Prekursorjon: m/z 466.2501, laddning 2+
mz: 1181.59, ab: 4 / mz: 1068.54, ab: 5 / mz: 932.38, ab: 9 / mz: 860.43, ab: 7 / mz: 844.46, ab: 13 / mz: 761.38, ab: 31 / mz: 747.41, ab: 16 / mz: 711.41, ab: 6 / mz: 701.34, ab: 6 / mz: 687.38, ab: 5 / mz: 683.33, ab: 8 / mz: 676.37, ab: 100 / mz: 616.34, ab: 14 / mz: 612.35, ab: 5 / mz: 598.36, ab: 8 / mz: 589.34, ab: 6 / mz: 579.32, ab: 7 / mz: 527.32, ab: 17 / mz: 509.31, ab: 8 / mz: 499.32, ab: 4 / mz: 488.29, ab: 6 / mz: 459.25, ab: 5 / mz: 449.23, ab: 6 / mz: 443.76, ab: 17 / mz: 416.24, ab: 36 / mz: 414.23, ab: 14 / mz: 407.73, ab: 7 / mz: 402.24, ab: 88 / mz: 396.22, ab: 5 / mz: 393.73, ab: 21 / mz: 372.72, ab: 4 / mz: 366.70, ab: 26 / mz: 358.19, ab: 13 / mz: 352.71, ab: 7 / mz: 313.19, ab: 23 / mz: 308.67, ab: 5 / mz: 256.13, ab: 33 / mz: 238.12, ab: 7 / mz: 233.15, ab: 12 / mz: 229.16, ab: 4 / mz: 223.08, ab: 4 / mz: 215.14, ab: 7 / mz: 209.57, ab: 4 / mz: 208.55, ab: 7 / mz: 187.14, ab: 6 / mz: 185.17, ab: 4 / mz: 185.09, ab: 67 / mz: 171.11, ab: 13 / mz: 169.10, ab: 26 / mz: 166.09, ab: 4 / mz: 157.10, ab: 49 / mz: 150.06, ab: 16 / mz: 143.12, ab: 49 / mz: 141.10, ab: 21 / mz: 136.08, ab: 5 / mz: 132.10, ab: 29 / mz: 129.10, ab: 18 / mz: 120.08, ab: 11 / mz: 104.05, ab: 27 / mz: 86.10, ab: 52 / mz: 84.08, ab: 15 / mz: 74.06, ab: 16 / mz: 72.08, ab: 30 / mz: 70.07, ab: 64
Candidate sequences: {"SPAPSKTLM": 0.99}
Modifications: none
Precursor mass error: +1.3 ppm
Bond coverage: 5 of 8
Protein match: Nuclear factor NF-kappa-B p105 subunit (NFKB1, P19838)
Position in protein: 851-859
Protein's organism: Homo sapiens
Observed mass: 930.486 Da
Residues whose order the peaks leave open: S5-L8
Explained peaks: imm(P) at 70.07 | imm(T) at 74.06 | imm(K-NH3) at 84.08 | imm(L/I) at 86.10 | imm(M) at 104.05 | y1 at 150.06 | a2 at 157.10 | b2 at 185.09 | b3-H2O at 238.12 | b3 at 256.13 | int(PSK) at 313.19 | int(PSKT) at 414.23 | int(PSKTL) at 527.32 | y5 at 579.32 | y6 at 676.37 | y7 at 747.41 | y8 at 844.46

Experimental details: Organism of origin: Homo sapiens. Sample conditions: material: lung tumor tissue; clinical group: non-small cell lung carcinoma; extract: MHC class I immunoprecipitation (W6/32), eluted peptides. The peptides were not produced by a protease digestion step. These spectra were measured on orbitrap.